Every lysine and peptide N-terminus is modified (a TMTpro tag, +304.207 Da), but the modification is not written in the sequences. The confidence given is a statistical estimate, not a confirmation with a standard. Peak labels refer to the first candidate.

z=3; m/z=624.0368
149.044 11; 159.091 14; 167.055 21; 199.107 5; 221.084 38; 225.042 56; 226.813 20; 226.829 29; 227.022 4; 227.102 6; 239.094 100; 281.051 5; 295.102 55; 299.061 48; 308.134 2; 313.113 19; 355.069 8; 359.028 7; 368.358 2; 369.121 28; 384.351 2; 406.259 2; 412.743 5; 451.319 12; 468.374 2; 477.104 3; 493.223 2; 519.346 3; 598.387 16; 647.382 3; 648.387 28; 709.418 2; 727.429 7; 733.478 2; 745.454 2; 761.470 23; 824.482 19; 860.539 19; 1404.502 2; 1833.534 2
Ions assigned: 159.091 is immonium W; 406.259 is b1; 412.743 is y4 2+; 451.319 is y1; 519.346 is b2; 598.387 is y2; 648.387 is b3; 709.418 is y3-H2O; 727.429 is y3; 733.478 is a4; 761.470 is b4; 824.482 is y4; 860.539 is b5
Proposed sequence: TLEIVWPEFK
Est. probability: 99%
Modified residues: only the fixed ones | Calculated mass: 1869.0897 Da | Explained intensity: 24% | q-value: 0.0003 | Neutral mass: 1869.089 Da

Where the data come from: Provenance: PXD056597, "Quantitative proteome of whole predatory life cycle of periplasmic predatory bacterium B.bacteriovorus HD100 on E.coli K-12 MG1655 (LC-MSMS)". The sample material stems from Bdellovibrio bacteriovorus HD100. Recorded for this sample: strain: HD100 and K-12 MG1655; material: cell pellet; genotype: wild type; medium: Ca/HEPES buffer. Protein cleavage by trypsin. The peptides were measured on Orbitrap Fusion Lumos.